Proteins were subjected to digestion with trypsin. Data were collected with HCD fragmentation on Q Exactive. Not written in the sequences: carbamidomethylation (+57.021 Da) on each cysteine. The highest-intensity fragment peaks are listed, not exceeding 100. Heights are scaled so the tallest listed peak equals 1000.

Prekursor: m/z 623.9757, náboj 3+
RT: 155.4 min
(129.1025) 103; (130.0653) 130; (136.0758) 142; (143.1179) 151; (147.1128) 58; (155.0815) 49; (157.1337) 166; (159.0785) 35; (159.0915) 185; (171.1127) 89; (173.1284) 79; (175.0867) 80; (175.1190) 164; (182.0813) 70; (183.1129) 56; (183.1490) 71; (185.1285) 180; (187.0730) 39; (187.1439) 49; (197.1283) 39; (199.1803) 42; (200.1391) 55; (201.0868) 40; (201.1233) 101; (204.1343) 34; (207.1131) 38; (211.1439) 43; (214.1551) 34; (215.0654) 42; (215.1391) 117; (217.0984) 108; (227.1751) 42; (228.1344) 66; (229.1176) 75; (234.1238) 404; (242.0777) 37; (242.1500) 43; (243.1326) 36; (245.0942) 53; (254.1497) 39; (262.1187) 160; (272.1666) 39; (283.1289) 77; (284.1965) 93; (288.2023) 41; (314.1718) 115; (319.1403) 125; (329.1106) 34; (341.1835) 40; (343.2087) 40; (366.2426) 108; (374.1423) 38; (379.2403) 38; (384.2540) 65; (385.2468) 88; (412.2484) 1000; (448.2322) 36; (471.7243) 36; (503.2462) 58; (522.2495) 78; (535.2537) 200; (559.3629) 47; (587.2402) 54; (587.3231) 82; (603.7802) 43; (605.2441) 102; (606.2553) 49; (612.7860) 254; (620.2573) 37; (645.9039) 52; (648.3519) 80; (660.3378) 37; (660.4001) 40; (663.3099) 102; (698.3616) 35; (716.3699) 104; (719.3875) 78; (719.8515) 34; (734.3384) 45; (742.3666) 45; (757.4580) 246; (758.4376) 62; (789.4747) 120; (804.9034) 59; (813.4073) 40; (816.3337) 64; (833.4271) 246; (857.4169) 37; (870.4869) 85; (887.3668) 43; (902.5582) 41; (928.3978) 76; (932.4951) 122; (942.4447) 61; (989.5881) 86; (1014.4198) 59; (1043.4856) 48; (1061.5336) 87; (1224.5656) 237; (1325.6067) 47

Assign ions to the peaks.
182.08  y1 +Y
283.13  y2 +T
1014.42  y8
1224.57  y10 +PI
612.79  y10^2
1325.61  y11 +T
663.31  y11^2
719.85  y12^2 +L
804.90  y14^2 +GL
262.12  b2 +NF
319.14  b3 +G
603.78  y10-18^2
245.09  b2-17
234.12  a2
284.20  internal GLL
385.25  internal GLLT
742.37  internal PIEQHH
136.08  imm(Y)

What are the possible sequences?
NFGLLTPIEQHHAETY [0.99]